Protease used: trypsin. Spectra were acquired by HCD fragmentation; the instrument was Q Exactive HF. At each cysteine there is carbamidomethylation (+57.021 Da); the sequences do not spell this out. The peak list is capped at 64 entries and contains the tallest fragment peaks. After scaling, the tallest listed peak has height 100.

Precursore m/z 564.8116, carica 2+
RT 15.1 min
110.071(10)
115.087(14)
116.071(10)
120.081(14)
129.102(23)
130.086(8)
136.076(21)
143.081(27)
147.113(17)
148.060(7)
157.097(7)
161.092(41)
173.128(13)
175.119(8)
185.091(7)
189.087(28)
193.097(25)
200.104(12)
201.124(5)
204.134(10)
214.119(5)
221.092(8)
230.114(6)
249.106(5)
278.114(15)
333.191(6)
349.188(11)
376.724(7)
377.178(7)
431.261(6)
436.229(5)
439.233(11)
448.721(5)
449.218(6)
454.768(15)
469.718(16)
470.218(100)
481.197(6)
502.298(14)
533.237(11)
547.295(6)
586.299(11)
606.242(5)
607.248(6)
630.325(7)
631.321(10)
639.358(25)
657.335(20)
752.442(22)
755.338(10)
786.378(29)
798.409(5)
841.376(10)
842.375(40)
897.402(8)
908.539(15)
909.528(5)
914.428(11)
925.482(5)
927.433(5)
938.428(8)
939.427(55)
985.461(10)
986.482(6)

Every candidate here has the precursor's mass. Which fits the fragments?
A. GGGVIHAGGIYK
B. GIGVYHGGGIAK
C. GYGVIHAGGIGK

Choice C, GYGVIHAGGIGK.

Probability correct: 0.99
Peaks accounted for: y7 = 639.358 | a2 = 193.097 | y1-H2O = 129.102 | y8 = 752.442 | imm. Y = 136.076 | y1 = 147.113 | b3 = 278.114 | y10 = 908.539 | y10(2+) = 454.768 | y6 = 502.298 | a4 = 349.188 | y2 = 204.134 | imm. H = 110.071 | b2 = 221.092 | y1-NH3 = 130.086 | b4 = 377.178 | y8(2+) = 376.724 | y5 = 431.261 | b10 = 925.482